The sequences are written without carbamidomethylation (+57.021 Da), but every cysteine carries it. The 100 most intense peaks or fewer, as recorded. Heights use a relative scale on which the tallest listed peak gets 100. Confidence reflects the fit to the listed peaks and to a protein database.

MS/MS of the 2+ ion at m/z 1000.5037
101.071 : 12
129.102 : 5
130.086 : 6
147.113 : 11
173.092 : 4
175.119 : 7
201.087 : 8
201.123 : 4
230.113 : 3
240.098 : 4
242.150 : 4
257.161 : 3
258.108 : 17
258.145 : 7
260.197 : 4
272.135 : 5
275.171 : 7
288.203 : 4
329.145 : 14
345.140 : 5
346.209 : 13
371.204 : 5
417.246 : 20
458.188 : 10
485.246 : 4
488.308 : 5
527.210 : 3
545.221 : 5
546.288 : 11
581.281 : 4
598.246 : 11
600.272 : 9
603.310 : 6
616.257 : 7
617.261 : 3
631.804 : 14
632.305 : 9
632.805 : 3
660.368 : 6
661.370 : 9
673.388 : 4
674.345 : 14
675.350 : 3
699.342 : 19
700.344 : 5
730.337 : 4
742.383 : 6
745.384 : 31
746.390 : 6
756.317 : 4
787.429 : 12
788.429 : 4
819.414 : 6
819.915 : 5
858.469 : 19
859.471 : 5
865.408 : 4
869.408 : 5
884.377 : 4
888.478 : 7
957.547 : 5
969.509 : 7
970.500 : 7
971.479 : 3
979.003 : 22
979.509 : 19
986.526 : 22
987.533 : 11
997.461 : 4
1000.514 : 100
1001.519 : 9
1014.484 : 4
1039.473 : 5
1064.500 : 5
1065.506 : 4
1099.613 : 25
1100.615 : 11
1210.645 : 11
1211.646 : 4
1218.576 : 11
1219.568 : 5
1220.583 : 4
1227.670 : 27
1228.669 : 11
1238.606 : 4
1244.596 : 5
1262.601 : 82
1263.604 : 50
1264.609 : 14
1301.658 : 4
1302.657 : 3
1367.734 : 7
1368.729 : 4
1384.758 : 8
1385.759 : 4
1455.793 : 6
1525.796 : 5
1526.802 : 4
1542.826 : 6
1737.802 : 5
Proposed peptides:
* AEQESAR(cit)QLQLAQEAAQK | 0.99
Modifications: citrullination on R7
Calculated monoisotopic mass: 1998.9970 Da
Explained intensity: 46%
Neutral mass: 1998.993 Da
Stretches of unproven order: A1-E2
Peak assignments: 101.071: Imm-Q | 129.102: y1-H2O | 130.086: y1-NH3 | 147.113: y1 | 173.092: a2 | 201.087: b2 | 230.113: int EQ-CO | 240.098: int EQ-H2O | 242.150: int QL | 257.161: y2-H2O | 258.108: int EQ | 258.145: y2-NH3 | 275.171: y2 | 329.145: b3 | 345.140: int QES | 346.209: y3 | 417.246: y4 | 458.188: b4 | 527.210: b5-H2O | 545.221: b5 | 546.288: y5 | 598.246: b6-H2O | 616.257: b6 | 617.261: b6 isotope | 674.345: y6 | 675.350: y6 isotope | 745.384: y7 | 746.390: y7 isotope | 756.317: b7-NH3 | 858.469: y8 | 859.471: y8 isotope | 884.377: b8-NH3 | 969.509: y9-NH3 | 986.526: y9 | 987.533: y9 isotope | 997.461: b9-NH3 | 1014.484: b9 | 1099.613: y10 | 1100.615: y10 isotope | 1210.645: y11-NH3 | 1211.646: y11-NH3 isotope | 1227.670: y11 | 1228.669: y11 isotope | 1238.606: b11-NH3 | 1367.734: y12-NH3 | 1368.729: y12-NH3 isotope | 1384.758: y12 | 1385.759: y12 isotope | 1455.793: y13 | 1525.796: y14-NH3 | 1526.802: y14-NH3 isotope | 1542.826: y14

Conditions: This sample is of Homo sapiens origin. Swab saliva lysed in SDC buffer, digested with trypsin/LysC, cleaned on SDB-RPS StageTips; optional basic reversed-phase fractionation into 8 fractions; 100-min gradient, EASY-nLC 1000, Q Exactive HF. Recorded for this sample: material: saliva; clinical group: healthy; fraction: 7. The sample was digested using trypsin. Fragmentation type: HCD.